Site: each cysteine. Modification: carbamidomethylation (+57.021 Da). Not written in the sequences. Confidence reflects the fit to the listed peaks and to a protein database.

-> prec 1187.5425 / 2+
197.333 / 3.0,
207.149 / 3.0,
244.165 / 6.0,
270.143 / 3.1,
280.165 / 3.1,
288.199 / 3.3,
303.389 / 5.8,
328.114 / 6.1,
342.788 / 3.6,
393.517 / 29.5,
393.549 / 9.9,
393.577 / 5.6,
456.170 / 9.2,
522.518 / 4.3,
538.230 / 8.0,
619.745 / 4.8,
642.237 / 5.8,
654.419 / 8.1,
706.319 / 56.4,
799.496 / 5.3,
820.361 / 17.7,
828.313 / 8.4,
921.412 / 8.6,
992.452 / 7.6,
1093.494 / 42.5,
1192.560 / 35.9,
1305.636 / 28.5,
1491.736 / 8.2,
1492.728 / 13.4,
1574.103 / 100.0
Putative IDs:
- IQPDDQGEWIVTATNPAGSCSK - probable, 90%
Chemical formula: C100H156N28O37S
Calculated monoisotopic mass: 2373.0907 Da
Precursor mass error: -8.5 ppm
Share of listed intensity explained: 55%
Backbone bonds with an ion: 9 of 21
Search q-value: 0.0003
Measured neutral mass: 2373.070 Da
Interpreted peaks:
538.230	y5
706.319	y7
820.361	y8
921.412	y9
992.452	y10
1093.494	y11
1192.560	y12
1305.636	y13
1491.736	y14
328.114	PDD internal
456.170	QPDD internal
642.237	PDDQGE internal
1492.728	y14 isotope

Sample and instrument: The sample material stems from Schistosoma mansoni. Sample conditions: material: esophageal fragment of adult worm; time: adult, 45 days after mouse infection. The digest was prepared with trypsin. Instrument: Q Exactive HF.